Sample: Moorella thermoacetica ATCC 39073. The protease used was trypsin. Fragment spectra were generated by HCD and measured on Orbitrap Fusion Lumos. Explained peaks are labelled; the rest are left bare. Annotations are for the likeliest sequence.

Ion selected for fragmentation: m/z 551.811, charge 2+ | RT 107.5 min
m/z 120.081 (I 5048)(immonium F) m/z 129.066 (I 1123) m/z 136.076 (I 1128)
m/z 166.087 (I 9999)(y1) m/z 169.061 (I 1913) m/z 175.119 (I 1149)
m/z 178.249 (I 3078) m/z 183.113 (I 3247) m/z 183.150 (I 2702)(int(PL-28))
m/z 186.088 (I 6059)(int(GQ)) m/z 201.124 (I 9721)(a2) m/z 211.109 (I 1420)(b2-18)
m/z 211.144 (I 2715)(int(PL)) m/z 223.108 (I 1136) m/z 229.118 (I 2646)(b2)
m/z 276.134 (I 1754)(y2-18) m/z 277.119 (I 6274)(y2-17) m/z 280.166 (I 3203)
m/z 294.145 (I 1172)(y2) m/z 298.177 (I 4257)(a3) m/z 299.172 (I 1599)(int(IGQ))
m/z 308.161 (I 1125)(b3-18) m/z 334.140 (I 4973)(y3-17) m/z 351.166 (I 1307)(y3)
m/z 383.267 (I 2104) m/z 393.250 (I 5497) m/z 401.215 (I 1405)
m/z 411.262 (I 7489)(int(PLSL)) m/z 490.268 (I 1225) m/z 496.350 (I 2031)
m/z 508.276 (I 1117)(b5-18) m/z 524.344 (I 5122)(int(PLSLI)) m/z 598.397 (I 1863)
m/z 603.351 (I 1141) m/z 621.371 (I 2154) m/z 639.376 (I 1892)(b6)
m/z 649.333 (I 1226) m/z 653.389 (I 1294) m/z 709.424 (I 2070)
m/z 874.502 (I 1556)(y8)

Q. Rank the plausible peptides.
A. EVPLSLIGQF 99%